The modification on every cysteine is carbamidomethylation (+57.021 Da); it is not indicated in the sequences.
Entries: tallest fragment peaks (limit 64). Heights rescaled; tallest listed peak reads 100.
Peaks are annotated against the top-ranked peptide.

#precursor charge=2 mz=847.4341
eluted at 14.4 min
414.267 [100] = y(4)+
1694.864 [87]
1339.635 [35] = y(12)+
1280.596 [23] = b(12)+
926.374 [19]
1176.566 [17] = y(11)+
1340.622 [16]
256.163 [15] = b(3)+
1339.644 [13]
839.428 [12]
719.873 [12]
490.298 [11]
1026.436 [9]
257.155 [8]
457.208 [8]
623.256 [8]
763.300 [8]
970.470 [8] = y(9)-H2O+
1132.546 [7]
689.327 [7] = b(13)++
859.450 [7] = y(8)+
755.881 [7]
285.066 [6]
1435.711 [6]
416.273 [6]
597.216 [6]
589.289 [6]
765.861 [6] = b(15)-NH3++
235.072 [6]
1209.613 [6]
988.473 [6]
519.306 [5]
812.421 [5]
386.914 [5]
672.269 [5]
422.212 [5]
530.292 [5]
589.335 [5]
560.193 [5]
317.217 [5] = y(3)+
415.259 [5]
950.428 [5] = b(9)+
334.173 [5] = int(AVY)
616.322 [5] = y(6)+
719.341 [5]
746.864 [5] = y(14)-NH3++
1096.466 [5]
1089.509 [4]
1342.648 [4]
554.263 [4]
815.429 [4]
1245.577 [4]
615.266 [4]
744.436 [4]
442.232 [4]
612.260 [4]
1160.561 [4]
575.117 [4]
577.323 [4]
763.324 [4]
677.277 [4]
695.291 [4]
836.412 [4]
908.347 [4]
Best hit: AIAVYSTEDKSDPGLK 99%
Mods: none; Calculated mass: 1692.8570 Da; Share of listed intensity explained: 38%; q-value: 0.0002; Source protein: Superoxide dismutase copper chaperone (LOC104219749, A0A1U7VLA2); Residues: 266-281; Stretches of unproven order: A1-A3, S6-E8, S11-D12, G14-K16

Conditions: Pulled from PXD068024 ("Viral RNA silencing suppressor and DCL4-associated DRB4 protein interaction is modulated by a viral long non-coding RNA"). This one is from Nicotiana benthamiana. Sample conditions: material: leaf; treatment: TurboID-EYFP-p14 (bait); extract: streptavidin enrichment of biotinylated proteins; dose: 200 µM biotin; time: 40 h post-infiltration plus 6 h biotin; method: timsTOF Pro 2, DDA. Proteins were cut into peptides with trypsin.